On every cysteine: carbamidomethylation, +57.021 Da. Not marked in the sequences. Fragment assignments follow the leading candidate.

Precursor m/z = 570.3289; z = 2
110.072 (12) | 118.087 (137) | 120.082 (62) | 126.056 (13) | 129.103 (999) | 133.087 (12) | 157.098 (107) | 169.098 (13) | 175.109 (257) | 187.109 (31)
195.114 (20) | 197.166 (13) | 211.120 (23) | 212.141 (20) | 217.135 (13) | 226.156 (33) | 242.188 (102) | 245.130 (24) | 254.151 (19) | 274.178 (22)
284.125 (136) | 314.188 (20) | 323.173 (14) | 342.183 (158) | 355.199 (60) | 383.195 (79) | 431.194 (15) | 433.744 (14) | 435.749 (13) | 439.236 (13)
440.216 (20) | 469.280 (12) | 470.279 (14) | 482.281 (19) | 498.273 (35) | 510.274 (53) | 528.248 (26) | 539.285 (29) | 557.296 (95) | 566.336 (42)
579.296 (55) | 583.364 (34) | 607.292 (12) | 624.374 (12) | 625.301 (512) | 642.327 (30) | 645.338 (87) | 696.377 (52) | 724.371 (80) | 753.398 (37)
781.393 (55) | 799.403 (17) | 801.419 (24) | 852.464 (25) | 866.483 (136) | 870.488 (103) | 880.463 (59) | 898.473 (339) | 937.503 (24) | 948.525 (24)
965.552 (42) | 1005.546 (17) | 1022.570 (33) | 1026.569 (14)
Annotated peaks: {"y1": 118.087, "y2": 175.109, "y3": 274.178, "y6": 557.296, "y8": 801.419, "y9": 898.473, "y10": 1026.569, "b2": 242.188, "b5": 583.364, "b8": 866.483, "b8++": 433.744, "b9": 965.552, "b10": 1022.570, "y2-H2O": 157.098, "y6-H2O": 539.285, "y9-H2O": 880.463, "b5-NH3": 566.336, "b9-NH3": 948.525, "b10-NH3": 1005.546, "internal PAD": 284.125, "internal PPF": 342.183, "internal PADV": 383.195, "internal FPAD": 431.194, "internal PPFP": 439.236, "internal PADVG": 440.216, "internal KPPF": 470.279, "internal PPFPA": 510.274, "internal PFPAD": 528.248, "internal PPFPAD": 625.301, "Imm-F": 120.082}
Putative IDs:
1. LKPPFPADVGV | 99%
Elemental formula: C55H86N12O14
Intensity explained: 57%
Bonds covered: 7 of 10
Neutral mass: 1138.643 Da

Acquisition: The sample comes from Homo sapiens. Conditions of this sample: clinical group: histologically normal; time: adult; material: heart; extract: basic reversed-phase peptide fractionation; method: basic reversed-phase fractionation, LTQ Orbitrap Velos; fraction: 18. The data were collected using HCD fragmentation.